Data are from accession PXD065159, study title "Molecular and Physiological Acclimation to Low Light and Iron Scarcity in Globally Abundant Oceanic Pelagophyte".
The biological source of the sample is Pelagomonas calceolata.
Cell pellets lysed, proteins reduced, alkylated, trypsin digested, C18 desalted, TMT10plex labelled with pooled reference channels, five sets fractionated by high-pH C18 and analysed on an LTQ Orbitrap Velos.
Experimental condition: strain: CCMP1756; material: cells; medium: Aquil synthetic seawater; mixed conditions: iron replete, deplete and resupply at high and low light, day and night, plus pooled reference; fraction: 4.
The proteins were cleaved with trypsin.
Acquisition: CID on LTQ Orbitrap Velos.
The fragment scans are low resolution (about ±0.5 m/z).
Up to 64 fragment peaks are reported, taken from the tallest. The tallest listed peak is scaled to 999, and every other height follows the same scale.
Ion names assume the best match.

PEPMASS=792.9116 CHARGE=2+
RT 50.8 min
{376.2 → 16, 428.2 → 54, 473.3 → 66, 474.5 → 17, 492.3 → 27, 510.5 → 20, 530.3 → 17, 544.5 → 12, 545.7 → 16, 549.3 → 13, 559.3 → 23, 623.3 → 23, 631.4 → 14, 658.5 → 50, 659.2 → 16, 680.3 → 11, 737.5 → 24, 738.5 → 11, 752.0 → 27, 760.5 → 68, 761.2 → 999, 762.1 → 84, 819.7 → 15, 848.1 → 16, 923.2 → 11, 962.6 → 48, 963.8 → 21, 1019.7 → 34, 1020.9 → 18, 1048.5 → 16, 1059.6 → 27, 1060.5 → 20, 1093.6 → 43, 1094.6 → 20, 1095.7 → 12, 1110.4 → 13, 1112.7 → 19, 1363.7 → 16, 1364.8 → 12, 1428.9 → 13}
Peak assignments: 473.3 -> y2 +PK[TMT6plex], 631.4 -> y4 +SA, 962.6 -> y7 +PSF, 1093.6 -> y8 +M, 492.3 -> b2 +[TMT6plex]-M[Oxidation]D, 623.3 -> b3 +M, 760.5 -> y5-H2O, 474.5 -> y2+i, 963.8 -> y7+i
Proposed peptide: [TMT6plex]-M[Oxidation]DMPSFSAPK[TMT6plex]
ID confidence: almost certain
Formula: C64[13C]8H115N13[15N]2O20S2 | Theoretical neutral mass: 1583.8093 Da | Precursor mass error: -0.4 ppm | Cleavages seen: 4 of 9 | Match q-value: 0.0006 | Neutral mass: 1583.809 Da | Stretches of unproven order: M1-D2, P4-F6, S7-A8, P9-K10